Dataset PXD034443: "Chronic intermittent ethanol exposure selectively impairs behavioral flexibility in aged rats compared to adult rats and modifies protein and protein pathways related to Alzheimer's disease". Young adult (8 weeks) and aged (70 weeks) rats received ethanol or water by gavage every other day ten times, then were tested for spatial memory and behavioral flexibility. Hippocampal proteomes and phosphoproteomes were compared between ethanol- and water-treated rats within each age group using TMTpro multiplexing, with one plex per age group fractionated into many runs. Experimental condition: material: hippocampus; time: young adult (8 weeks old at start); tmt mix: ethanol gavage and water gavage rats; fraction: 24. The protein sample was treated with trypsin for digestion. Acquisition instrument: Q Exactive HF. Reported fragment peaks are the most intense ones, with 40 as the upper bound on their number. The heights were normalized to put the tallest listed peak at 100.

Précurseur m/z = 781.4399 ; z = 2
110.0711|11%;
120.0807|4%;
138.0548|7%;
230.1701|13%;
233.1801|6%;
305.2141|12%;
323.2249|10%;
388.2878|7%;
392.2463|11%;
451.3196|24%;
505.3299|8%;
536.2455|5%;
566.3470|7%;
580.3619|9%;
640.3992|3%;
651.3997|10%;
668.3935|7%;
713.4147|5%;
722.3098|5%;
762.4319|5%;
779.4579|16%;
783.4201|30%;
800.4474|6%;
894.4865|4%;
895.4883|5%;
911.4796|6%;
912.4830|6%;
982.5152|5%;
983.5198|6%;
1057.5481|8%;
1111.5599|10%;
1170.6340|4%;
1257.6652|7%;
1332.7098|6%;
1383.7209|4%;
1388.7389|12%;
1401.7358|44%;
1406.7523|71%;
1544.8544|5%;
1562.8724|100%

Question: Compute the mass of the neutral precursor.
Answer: The value is 1560.865 Da, the product of (m/z − 1.00728) and 2.

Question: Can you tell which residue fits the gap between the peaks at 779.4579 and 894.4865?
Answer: Observed 115.0286, residue mass 115.0269, matched to aspartate (D).

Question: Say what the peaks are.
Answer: 305.2141 intact tag | 392.2463 b1 | 451.3196 y1 | 505.3299 b2 | 580.3619 y2 | 640.3992 a3 | 651.3997 y3 | 668.3935 b3 | 762.4319 y4-NH3 | 779.4579 y4 | 783.4201 b4 | 894.4865 y5 | 911.4796 b5 | 912.4830 b5 M+1 | 982.5152 b6 | 1057.5481 y6 | 1111.5599 b7 | 1170.6340 y7

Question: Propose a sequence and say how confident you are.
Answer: [TMTpro]-SLYDQAEK[TMTpro] - 0.99